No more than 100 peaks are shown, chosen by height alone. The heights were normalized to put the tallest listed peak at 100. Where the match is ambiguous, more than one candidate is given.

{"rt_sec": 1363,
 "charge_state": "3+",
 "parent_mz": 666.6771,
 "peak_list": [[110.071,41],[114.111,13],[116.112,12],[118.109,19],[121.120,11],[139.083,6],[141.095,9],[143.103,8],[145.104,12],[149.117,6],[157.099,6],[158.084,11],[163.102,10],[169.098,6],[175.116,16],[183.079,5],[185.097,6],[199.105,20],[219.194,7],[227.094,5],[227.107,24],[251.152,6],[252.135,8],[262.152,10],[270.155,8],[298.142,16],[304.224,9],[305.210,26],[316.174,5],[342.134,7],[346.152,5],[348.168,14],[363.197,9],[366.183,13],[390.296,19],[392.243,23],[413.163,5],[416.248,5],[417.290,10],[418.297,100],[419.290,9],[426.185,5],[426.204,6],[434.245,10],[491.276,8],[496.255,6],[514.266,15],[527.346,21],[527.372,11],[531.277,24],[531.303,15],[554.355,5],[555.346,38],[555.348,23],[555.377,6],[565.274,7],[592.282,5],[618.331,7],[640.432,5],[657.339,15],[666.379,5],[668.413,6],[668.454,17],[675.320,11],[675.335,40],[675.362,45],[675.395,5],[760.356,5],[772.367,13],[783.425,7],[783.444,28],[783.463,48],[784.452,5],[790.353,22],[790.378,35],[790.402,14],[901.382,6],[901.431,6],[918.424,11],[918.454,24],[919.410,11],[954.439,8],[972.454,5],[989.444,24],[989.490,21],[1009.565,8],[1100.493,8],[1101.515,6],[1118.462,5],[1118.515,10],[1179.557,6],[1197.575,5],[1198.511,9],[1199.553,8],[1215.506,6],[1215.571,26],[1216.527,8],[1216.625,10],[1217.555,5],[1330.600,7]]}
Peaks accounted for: 175.116 y1 +R, 262.152 y2 +S, 363.197 y3 +T, 434.245 y4 +A, 618.331 y6 +SP, 675.335 y7 +G, 790.378 y8 +D, 918.424 y9 +Q, 1118.515 y11 +EA, 1215.571 y12 +P, 1330.600 y13 +D, 418.297 b1 +[iTRAQ8plex]-I, 555.348 b2 +H, 668.454 b3 +I, 783.463 b4 +D, 392.243 b4 2+, 1009.565 b6 +PE, 514.266 y5-NH3, 657.339 y7-H2O, 772.367 y8-H2O, 972.454 y10-NH3, 1100.493 y11-H2O, 1197.575 y12-H2O, 1198.511 y12-NH3, 390.296 a1, 640.432 a3, 298.142 internal PEA, 110.071 imm. H, 114.111 reporter ion, 116.112 reporter ion, 118.109 reporter ion, 121.120 reporter ion
Best hit: [iTRAQ8plex]-IHIDPEAQDGSPATSR (prob. 0.99)
Mods: an iTRAQ 8-plex tag on the N-terminus | Chemical formula: C77[13C]7H136N25[15N]O30 | Share of listed intensity explained: 45% | Bonds covered: 14 of 15 | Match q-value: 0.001 | Protein: PDZ and LIM domain protein 4 (PDLIM4, A0ABI7ZDX7) | Precursor neutral mass: 1997.009 Da | Order not shown by the fragments: S11-P12

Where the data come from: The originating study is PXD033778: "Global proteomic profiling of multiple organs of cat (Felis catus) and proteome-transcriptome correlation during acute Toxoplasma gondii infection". Source organism: Felis catus. Conditions of this sample: time: 7 days post-infection. For digestion, trypsin was used. What were the spectra measured on? TripleTOF 5600.